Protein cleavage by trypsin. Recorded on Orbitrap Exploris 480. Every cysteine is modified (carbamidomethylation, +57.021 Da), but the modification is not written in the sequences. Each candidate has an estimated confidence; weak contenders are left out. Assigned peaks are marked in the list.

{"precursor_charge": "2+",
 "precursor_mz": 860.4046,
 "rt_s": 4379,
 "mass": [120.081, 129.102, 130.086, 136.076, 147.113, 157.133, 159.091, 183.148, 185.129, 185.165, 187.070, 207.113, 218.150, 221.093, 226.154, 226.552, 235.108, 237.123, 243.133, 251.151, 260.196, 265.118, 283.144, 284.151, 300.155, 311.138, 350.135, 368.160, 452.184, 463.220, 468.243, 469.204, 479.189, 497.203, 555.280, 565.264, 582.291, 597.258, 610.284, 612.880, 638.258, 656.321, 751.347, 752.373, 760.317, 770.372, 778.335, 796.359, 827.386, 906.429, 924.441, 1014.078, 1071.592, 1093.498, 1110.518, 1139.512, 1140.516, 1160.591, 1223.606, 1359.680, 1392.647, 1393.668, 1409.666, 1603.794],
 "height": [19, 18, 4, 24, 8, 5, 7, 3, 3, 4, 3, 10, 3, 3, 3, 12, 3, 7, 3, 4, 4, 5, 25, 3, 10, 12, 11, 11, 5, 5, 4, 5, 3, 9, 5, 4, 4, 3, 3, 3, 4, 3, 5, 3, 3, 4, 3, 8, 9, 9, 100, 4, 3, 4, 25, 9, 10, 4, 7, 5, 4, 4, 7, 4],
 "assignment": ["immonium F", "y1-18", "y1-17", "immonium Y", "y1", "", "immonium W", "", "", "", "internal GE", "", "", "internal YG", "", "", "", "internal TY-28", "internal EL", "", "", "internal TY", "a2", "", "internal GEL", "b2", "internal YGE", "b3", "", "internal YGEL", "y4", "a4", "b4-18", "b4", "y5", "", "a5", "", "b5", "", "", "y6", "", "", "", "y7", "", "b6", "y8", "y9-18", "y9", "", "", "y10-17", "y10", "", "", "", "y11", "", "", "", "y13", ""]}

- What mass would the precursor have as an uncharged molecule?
  It comes to 1718.795 Da, via (m/z − 1.00728) × 2.

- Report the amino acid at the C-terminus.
  The residue is lysine (K).

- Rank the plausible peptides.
  FYGELWPGNTSGTYK
Assignment confidence: 99%

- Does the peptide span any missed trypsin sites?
  Missed sites: 0.